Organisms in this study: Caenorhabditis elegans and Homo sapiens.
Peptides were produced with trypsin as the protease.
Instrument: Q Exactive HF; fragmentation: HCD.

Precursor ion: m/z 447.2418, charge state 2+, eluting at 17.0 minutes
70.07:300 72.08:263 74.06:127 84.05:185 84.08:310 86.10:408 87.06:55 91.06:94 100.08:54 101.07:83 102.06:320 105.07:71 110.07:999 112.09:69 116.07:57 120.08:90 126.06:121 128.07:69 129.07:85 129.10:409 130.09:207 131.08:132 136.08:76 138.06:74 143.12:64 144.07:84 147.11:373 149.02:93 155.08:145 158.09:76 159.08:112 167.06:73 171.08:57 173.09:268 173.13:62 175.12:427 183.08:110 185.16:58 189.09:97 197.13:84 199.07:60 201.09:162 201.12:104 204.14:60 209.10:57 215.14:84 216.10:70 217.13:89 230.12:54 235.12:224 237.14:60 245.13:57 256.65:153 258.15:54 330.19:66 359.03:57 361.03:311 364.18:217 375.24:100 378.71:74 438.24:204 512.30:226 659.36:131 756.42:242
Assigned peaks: 70.07 -> Imm-P | 72.08 -> Imm-V | 74.06 -> Imm-T | 110.07 -> Imm-H | 112.09 -> Imm-R-NH3 | 120.08 -> Imm-F | 158.09 -> y1-NH3 | 175.12 -> y1 | 235.12 -> b2 | 256.65 -> y4++ | 330.19 -> y5++ | 364.18 -> b3-H2O | 375.24 -> y3 | 378.71 -> y6++ | 438.24 -> p-H2O++ | 512.30 -> y4 | 659.36 -> y5 | 756.42 -> y6
Leading candidate: HPFHVTR
Conf.: 99%
PTMs: none
Molecular formula: C41H60N14O9
Calculated mass: 892.4668 Da
Precursor error: +2.5 ppm
Bonds covered: 5 of 6
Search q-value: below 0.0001
From protein: Large ribosomal subunit protein uL16 (rpl-10L, Q09533)
Location: 92-98
Observed mass: 892.469 Da
Order not fixed by the main ion series: V5-T6